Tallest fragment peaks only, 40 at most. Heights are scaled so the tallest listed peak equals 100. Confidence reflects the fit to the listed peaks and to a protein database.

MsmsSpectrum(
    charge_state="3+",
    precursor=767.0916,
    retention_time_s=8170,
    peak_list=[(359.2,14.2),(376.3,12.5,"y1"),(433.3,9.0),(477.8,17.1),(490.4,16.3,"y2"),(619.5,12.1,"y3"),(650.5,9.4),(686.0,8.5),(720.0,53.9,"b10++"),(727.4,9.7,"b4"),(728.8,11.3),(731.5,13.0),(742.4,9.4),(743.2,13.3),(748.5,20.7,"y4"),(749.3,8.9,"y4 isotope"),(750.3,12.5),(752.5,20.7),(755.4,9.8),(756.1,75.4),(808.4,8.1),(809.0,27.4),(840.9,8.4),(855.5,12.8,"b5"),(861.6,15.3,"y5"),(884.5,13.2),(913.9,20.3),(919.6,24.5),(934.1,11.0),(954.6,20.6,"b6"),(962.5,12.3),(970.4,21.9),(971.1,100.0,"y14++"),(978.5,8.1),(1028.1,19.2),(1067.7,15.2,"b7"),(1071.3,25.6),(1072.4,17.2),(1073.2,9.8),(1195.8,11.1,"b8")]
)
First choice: (+229.16)-QQQLQVLQNEIEENK(+229.16) - 99%
Modifications: a TMT 6/10/11-plex tag on the N-terminus and a TMT 6/10/11-plex tag on K15; Calculated mass: 2298.2585 Da; Explained intensity: 41%; From protein: Centriolin (CNTRL, Q7Z7A1); Residues: 1926-1940; Species: Homo sapiens; Precursor neutral mass: 2298.253 Da; Order not shown by the fragments: Q2-L4, N9-E10

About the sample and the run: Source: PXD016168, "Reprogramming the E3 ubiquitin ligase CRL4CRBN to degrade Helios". The biological source of the sample is Homo sapiens. Cleaved with trypsin. Instrument = Orbitrap Fusion Lumos; fragmentation = CID. The fragment scans are low resolution (about ±0.5 m/z).